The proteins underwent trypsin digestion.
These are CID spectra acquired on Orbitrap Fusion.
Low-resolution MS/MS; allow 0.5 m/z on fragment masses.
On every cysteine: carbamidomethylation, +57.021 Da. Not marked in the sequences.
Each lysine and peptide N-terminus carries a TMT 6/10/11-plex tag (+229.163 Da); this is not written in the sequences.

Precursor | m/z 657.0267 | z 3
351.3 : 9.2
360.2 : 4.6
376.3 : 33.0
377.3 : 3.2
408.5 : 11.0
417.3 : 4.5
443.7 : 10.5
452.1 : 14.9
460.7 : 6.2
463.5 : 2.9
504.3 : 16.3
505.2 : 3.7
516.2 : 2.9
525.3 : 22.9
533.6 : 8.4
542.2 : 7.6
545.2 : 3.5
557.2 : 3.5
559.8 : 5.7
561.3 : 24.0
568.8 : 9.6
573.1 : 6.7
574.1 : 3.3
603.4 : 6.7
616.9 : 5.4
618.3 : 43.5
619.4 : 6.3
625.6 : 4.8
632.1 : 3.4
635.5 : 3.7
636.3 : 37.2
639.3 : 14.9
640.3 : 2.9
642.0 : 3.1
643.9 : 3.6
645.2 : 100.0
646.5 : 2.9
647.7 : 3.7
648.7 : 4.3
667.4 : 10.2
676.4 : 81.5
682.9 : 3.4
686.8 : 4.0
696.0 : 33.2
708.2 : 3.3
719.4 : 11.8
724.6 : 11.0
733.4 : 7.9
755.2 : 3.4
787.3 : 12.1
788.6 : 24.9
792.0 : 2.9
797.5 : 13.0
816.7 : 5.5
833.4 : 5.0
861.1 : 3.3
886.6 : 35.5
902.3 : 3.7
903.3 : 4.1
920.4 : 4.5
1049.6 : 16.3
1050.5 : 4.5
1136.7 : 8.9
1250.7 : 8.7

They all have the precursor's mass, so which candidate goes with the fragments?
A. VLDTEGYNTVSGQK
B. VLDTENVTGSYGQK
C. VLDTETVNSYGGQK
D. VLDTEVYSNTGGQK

Which one? D, VLDTEVYSNTGGQK. The number of matched b and y ions is 6 for A, 6 for B, 6 for C and 17 for D.

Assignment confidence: 99%
Annotation: 376.3 y1, 504.3 y2, 561.3 y3, 618.3 y4, 719.4 y5, 833.4 y6, 417.3 y6 2+, 920.4 y7, 460.7 y7 2+, 542.2 y8 2+, 787.3 b5, 886.6 b6, 1049.6 b7, 525.3 b7 2+, 1136.7 b8, 568.8 b8 2+, 1250.7 b9, 676.4 b10 2+, 733.4 b12 2+, 797.5 b13 2+, 667.4 b10-H2O 2+, 696.0 b11-H2O 2+, 724.6 b12-H2O 2+, 788.6 b13-H2O 2+, 452.1 y7-H2O 2+ or y7-NH3 2+, 377.3 y1 isotope, 505.2 y2 isotope, 619.4 y4 isotope, 1050.5 b7 isotope